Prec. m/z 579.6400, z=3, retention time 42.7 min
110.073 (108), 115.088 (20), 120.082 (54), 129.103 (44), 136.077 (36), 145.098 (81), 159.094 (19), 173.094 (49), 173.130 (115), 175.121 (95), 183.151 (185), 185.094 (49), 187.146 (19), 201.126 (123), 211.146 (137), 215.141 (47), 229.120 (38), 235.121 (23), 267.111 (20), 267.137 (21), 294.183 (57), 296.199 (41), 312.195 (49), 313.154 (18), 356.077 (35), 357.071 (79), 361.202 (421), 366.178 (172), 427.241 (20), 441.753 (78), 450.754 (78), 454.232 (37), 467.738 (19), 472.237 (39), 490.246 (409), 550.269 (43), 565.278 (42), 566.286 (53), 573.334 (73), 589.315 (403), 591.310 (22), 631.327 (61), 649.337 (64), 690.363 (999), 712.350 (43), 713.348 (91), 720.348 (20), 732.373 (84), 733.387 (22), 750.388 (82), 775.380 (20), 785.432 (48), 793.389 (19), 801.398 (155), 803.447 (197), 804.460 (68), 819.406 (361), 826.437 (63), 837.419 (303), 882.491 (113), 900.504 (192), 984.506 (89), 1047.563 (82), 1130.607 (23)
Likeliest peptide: VEHPSVTSPLTVEWR
Posterior probability: 0.99
Mods: none
Precursor error: +5.1 ppm
Explained intensity: 79%
Cleavages seen: 12 of 14
Precursor neutral mass: 1735.898 Da
Order not fixed by the main ion series: V1-E2, P4-S5
Fragment matches: y1 175.121; y2 361.202; y3 490.246; y4 589.315; y5 690.363; y6 803.447; y7 900.504; y7++ 450.754; b2 229.120; b3 366.178; b5 550.269; b6 649.337; b7 750.388; b8 837.419; b9++ 467.738; b10 1047.563; y3-H2O 472.237; y6-H2O 785.432; y7-H2O 882.491; y7-H2O++ 441.753; b6-H2O 631.327; b7-H2O 732.373; b8-H2O 819.406; b11-H2O 1130.607; a2 201.126; int PL-CO 183.151; int PS 185.094; int LT-CO 187.146; int PL 211.146; int LT 215.141; int HP 235.121; int EH 267.111; int PLT-H2O 294.183; int PLT 312.195; imm. H 110.073; imm. W 159.094

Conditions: Sample organism: Homo sapiens. Peptides were fragmented with HCD.